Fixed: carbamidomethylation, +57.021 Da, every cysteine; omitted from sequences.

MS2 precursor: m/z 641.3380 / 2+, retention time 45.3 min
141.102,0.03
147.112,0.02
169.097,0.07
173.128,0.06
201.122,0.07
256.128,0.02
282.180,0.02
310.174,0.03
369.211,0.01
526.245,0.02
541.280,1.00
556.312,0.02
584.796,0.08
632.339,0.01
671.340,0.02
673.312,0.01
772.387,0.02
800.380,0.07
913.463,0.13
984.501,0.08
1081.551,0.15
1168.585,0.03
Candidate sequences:
1. ISPALEDFVYK (very strong, 99%)
Modifications: none; Chemical formula: C61H92N12O18; Stretches of unproven order: F8-V9
Fragment matches:
| m/z | ion |
|---|---|
| 141.10 | int. PA-CO |
| 147.11 | y1 |
| 169.10 | int. PA |
| 173.13 | a2 |
| 201.12 | b2 |
| 256.13 | int. SPA |
| 282.18 | int. PAL |
| 310.17 | y2 |
| 369.21 | b4 |
| 541.28 | y9 2+ |
| 556.31 | y4 |
| 584.80 | y10 2+ |
| 632.34 | p-H2O 2+ |
| 671.34 | y5 |
| 800.38 | y6 |
| 913.46 | y7 |
| 984.50 | y8 |
| 1081.55 | y9 |
| 1168.59 | y10 |

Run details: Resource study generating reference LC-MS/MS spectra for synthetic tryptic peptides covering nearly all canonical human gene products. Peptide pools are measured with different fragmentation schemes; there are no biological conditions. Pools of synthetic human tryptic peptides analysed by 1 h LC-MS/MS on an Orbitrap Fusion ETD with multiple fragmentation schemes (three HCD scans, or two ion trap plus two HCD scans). Conditions of this sample: run type: standard. Note that fragmentation was by HCD. These are synthetic peptides, not a digest.